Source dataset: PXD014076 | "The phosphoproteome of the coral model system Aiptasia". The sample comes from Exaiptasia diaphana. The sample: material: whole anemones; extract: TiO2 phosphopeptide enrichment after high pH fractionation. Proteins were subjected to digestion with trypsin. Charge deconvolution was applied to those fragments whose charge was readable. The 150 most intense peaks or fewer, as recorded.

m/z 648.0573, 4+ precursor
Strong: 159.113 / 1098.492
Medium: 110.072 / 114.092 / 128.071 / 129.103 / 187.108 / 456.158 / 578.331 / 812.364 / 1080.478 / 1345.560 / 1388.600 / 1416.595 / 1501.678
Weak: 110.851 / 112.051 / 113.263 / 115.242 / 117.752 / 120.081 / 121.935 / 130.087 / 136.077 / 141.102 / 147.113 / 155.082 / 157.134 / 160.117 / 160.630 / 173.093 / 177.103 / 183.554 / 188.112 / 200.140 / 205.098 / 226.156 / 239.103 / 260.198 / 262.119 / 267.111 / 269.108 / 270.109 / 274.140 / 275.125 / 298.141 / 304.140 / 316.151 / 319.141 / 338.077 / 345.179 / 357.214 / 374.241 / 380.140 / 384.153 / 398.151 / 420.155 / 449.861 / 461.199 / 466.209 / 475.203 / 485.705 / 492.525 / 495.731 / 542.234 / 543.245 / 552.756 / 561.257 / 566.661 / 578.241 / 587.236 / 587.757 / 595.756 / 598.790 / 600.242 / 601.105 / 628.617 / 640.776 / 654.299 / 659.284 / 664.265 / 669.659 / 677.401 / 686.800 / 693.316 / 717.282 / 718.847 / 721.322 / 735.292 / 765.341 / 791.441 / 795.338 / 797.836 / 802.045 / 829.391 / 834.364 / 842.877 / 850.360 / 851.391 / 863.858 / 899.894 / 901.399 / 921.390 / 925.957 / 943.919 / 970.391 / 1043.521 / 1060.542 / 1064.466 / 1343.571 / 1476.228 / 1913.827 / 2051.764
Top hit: SVEMHHEALT(ph)EAIPGDNVGFNIK via the M+1 peak (0.90)
Modifications: phosphorylation on T10
Chemical formula: C109H171N30O39PS
Theoretical neutral mass: 2587.1778 Da
Bond coverage: 11 of 22
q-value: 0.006
Protein's organism: Exaiptasia diaphana
Neutral mass: 2588.200 Da (M+1 peak)
Order not fixed by the main ion series: S1-V2, M4-E7, L9-I13, P14-D16, G19-F20
Matched peaks: 110.072 immonium H; 120.081 immonium F; 129.103 y1-H2O; 130.087 y1-NH3; 147.113 y1; 155.082 int(PG); 159.113 a2; 160.117 a2+i; 177.103 int(GF-CO); 187.108 b2; 188.112 b2+i; 205.098 int(GF); 260.198 y2; 262.119 int(FN); 267.111 int(HE); 269.108 int(MH); 270.109 int(PGD); 275.125 int(HH); 298.141 b3-H2O; 316.151 b3; 319.141 int(GFN); 357.214 y3-NH3; 374.241 y3; 380.140 int(EMH-H2O); 384.153 int(PGDN); 398.151 int(EMH); 461.199 b8^2; 475.203 int(HHEA); 578.331 y5; 677.401 y6; 791.441 y7; 850.360 b7; 921.390 b8; 1043.521 y10-NH3; 1060.542 y10